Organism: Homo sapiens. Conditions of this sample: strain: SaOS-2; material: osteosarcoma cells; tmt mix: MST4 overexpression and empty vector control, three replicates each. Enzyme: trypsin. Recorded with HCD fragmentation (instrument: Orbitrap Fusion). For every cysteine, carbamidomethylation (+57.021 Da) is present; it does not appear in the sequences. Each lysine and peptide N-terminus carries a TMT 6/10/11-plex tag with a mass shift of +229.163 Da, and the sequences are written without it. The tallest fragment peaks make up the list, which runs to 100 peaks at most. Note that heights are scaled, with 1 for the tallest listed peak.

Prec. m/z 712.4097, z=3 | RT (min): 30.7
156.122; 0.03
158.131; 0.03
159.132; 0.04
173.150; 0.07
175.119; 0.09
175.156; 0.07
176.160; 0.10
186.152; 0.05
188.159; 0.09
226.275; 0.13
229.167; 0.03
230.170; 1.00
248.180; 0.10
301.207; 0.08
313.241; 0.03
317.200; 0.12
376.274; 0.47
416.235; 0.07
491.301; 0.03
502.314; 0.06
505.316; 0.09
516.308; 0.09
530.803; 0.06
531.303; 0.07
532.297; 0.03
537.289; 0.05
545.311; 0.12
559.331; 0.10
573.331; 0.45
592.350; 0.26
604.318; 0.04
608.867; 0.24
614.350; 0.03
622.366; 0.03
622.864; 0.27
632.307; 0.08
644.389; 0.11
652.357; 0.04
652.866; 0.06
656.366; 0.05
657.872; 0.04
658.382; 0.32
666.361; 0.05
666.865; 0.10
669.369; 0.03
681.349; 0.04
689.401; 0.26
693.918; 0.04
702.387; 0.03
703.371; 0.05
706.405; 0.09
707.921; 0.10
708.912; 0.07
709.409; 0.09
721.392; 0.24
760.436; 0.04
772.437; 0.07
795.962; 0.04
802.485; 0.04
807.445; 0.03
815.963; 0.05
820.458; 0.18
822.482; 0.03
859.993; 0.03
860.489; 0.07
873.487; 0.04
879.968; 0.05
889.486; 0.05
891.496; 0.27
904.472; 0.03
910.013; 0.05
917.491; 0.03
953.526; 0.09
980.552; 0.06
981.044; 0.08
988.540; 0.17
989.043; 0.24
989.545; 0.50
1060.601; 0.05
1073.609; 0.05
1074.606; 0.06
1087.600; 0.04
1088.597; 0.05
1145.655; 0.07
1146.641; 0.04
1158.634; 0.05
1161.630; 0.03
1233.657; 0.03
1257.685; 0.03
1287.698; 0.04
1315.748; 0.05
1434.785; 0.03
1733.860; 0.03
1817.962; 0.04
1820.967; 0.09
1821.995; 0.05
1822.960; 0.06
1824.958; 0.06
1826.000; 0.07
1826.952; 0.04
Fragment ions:
- 376.274: y(1) +K
- 505.316: y(2) +E
- 592.350: y(3) +S
- 721.392: y(4) +E
- 820.458: y(5) +V
- 891.496: y(6) +A
- 1233.657: y(9) +ENV
- 795.962: y(10)^2+ +K
- 910.013: y(12)^2+ +VE
- 317.200: b(1) +S
- 545.311: b(3) +VE
- 516.308: b(5)^2+ +KE
- 1145.655: b(6) +N
- 573.331: b(6)^2+
- 622.864: b(7)^2+ +V
- 1315.748: b(8) +A
- 658.382: b(8)^2+
- 707.921: b(9)^2+ +V
- 772.437: b(10)^2+ +E
- 815.963: b(11)^2+ +S
- 703.371: y(4)-H2O
- 873.487: y(6)-H2O
- 614.350: b(7)-NH3^2+
- 807.445: b(11)-NH3^2+
- 706.405: precursor-H2O^3+
- 230.170: whole tag
Top hit: SVEKENVAVESEK 99%
Modified residues: only the fixed ones | Explained intensity: 47% | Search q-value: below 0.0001 | Source protein: Coiled-coil domain-containing protein 9 (CCDC9, Q9Y3X0) | Precursor neutral mass: 2134.207 Da | Order not fixed by the main ion series: V2-E3